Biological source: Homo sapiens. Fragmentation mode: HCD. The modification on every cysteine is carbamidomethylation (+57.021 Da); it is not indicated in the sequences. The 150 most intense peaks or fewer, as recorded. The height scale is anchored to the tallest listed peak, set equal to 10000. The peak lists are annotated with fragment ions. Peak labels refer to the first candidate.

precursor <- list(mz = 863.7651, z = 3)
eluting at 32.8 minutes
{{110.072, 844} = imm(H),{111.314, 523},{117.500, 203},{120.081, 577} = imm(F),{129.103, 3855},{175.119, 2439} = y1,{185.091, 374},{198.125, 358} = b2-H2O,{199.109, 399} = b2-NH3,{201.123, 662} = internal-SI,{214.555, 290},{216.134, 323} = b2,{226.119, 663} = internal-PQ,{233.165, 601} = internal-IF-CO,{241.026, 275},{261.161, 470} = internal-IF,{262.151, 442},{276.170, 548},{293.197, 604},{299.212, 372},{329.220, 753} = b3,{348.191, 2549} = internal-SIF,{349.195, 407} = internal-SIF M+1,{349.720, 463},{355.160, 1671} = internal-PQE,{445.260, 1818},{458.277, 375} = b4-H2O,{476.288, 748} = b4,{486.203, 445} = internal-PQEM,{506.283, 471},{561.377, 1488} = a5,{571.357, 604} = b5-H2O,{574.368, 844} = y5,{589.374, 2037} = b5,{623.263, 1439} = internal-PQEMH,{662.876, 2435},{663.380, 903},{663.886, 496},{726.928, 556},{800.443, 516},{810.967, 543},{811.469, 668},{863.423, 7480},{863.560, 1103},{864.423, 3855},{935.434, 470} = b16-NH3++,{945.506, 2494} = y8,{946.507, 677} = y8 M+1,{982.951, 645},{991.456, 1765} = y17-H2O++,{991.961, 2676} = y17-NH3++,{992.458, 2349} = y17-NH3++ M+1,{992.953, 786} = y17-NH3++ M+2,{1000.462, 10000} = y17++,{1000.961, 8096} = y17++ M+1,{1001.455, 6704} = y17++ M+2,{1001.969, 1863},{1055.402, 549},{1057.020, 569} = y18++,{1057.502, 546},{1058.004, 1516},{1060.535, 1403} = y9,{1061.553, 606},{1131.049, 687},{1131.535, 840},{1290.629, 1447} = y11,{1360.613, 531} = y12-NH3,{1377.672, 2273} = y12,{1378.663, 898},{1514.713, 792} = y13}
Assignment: KSIFIPQEMHSTEDENQGTIKR isolated at M+1
Match probability: 90%
Molecular formula: C110H178N32O38S
Calculated monoisotopic mass: 2587.2701 Da
Intensity explained: 63%
Cleavages seen: 11 of 21
Source protein: Mitogen-activated protein kinase kinase kinase kinase 3 (MAP4K3, Q8IVH8)
Location: 440-461
Protein's organism: Homo sapiens